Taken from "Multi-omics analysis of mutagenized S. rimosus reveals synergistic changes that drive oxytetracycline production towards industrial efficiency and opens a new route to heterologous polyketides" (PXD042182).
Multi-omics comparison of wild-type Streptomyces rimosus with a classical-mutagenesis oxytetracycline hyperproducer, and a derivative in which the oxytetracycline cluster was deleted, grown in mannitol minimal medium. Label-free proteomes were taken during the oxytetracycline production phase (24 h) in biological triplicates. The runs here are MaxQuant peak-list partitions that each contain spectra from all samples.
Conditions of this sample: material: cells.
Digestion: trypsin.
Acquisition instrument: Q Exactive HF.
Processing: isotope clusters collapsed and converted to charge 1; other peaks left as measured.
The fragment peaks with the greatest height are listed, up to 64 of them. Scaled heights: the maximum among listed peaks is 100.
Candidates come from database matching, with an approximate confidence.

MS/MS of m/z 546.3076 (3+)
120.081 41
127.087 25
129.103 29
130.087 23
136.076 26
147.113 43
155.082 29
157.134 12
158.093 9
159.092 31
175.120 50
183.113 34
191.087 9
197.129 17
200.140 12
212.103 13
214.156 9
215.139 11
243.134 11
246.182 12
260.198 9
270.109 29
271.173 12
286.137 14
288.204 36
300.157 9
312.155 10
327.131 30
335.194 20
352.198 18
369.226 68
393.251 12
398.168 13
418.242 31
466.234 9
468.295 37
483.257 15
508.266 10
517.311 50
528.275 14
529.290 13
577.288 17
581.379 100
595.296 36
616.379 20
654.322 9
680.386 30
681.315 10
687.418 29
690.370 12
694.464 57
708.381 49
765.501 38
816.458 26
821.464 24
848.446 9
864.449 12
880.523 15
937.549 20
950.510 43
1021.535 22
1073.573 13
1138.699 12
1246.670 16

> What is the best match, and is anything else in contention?
DRVHSLLEAVVSVGR
Probability correct: 99%
Other candidates: nothing close

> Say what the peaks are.
175.120  y1
418.242  y4
517.311  y5
616.379  y6
687.418  y7
816.458  y8
508.266  b4
595.296  b5
708.381  b6
821.464  b7
950.510  b8
158.093  y1-NH3
577.288  b5-H2O
690.370  b6-H2O
680.386  a6
300.157  int EAV

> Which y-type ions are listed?
y1, y4, y5, y6, y7 and y8.

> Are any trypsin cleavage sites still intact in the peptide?
1, namely after R2.

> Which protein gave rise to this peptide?
Redox sensor histidine kinase response regulator DevS (devS2, A0ABY3ZBT6), residues 34 to 48.

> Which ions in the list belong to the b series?
b4, b5, b6, b7 and b8.